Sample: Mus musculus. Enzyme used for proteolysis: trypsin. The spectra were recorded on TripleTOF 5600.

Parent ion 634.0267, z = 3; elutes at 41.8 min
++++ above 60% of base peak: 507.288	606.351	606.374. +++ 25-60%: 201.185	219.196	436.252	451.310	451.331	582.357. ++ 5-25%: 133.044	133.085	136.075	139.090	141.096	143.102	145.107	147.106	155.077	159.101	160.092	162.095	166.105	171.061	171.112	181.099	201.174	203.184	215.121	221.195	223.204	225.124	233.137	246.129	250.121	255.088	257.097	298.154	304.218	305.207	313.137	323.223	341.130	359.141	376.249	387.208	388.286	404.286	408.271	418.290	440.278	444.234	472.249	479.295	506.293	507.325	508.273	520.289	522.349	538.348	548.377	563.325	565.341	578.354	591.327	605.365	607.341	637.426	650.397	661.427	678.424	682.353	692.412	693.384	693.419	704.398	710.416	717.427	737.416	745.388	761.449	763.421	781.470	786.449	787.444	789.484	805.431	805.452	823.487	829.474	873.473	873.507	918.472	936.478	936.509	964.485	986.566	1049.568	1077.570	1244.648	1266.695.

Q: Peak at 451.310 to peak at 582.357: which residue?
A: The distance between the peaks is 131.047, which fits the residue mass of methionine (M), 131.040.

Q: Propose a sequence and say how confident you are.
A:
- (+304.21)-MAVPTC(+57.02)LLQMK(+304.21) (prob. 99%)

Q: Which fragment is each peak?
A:
* 451.310 = y1
* 582.357 = y2
* 710.416 = y3
* 436.252 = b1
* 507.288 = b2
* 606.351 = b3
* 964.485 = b6
* 1077.570 = b7
* 693.384 = y3-NH3
* 786.449 = b5-H2O
* 479.295 = a2
* 1049.568 = a7
* 133.044 = imm C(cam)

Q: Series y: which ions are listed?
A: y1, y2 and y3.

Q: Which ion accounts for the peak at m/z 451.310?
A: The signal at m/z 451.310 is annotated y1: the last residue (K), charge 1+.

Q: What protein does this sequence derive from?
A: COMM domain-containing protein 9 (Commd9, Q8K2Q0), residues 142 to 152.